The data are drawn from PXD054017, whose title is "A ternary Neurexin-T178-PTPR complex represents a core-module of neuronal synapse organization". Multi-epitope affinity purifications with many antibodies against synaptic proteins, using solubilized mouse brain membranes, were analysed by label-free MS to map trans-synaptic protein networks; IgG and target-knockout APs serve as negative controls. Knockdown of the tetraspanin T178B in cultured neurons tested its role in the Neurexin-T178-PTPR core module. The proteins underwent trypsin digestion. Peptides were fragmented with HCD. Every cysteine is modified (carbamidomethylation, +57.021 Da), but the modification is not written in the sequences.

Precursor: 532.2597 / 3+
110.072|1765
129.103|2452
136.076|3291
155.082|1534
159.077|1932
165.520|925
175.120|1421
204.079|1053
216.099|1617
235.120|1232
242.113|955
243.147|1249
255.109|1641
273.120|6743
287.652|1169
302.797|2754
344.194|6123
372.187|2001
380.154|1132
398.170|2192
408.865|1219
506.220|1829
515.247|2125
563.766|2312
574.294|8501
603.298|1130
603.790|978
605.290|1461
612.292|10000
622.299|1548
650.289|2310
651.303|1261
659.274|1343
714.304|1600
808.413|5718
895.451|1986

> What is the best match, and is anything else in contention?
TGGGVPGSSSPHPGTGSR (almost certain, 99%)

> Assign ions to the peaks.
110.072	imm(H)
155.082	int. PG
159.077	b2
175.120	y1
216.099	b3
235.120	int. PH
242.113	int. PGS
255.109	b4-H2O
273.120	b4
287.652	y6^2
344.194	a5
372.187	b5
563.766	y12^2
574.294	y6
603.298	y13-H2O^2
603.790	y13-NH3^2
612.292	y13^2
808.413	y8
895.451	y9

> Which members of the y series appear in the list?
y1, y6, y8, y9, y12 and y13.